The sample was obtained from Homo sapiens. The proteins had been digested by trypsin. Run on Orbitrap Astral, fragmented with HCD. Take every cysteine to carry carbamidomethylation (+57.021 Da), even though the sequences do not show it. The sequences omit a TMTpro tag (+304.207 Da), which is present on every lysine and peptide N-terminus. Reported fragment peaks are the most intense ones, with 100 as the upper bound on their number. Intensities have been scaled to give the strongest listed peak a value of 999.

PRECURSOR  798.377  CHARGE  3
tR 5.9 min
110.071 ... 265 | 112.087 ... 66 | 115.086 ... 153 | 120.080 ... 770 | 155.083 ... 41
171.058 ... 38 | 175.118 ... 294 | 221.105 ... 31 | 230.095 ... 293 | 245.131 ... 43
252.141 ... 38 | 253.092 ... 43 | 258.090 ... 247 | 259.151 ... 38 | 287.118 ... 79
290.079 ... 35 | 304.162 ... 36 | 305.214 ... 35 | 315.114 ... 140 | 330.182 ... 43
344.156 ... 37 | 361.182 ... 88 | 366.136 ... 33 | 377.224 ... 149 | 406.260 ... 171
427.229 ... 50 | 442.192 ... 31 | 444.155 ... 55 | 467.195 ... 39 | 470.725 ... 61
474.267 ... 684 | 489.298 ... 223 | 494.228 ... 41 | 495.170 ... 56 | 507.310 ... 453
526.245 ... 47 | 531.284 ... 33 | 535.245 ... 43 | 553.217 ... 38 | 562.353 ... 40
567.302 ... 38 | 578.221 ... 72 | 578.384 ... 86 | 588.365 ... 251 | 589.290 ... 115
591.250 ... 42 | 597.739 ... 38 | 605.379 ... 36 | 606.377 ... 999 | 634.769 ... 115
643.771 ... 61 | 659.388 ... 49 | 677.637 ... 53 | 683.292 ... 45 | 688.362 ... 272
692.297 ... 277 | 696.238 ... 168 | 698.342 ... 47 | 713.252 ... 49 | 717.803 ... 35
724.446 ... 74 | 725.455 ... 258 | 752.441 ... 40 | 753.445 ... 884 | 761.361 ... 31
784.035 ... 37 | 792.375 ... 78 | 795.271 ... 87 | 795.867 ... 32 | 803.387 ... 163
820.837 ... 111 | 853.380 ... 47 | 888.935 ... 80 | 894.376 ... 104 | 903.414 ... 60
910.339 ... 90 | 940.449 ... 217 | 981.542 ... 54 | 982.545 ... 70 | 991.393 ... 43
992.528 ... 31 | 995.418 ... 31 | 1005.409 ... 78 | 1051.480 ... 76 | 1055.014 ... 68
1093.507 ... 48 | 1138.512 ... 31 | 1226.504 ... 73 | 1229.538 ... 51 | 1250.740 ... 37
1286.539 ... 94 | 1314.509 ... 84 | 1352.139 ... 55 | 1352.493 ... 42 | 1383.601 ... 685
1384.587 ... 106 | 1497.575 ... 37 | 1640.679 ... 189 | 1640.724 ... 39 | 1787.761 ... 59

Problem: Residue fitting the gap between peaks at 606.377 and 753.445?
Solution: The interval measures 147.068 and matches phenylalanine (F), residue mass 147.068.

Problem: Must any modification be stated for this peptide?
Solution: Nope.

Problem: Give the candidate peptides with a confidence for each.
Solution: TTVFPCPGCEHDVDLGER [0.99]

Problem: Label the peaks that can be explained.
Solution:
175.118: y1
304.162: y2
361.182: y3
474.267: y4
589.290: y5
688.362: y6
803.387: y7
940.449: y8
470.725: y8 2+
535.245: y9 2+
1229.538: y10
1286.539: y11
643.771: y11 2+
1383.601: y12
692.297: y12 2+
1640.679: y14
820.837: y14 2+
1787.761: y15
894.376: y15 2+
406.260: b1
507.310: b2
606.377: b3
753.445: b4
795.867: b11 2+
853.380: b12 2+
344.156: y3-NH3
1051.480: y9-H2O
526.245: y9-H2O 2+
634.769: y11-H2O 2+
683.292: y12-H2O 2+
489.298: b2-H2O
588.365: b3-H2O
992.528: b6-H2O
578.384: a3
725.455: a4
792.375: prec-H2O 3+
230.095: internal-PC-CO
253.092: internal-HD
258.090: internal-PC
290.079: internal-CE
444.155: internal-PGCE
696.238: internal-PGCEHD
110.071: H immonium
112.087: R-NH3 immonium
120.080: F immonium
305.214: whole tag

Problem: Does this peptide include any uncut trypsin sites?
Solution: None.

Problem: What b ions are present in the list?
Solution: b1, b2, b3, b4, b11 and b12.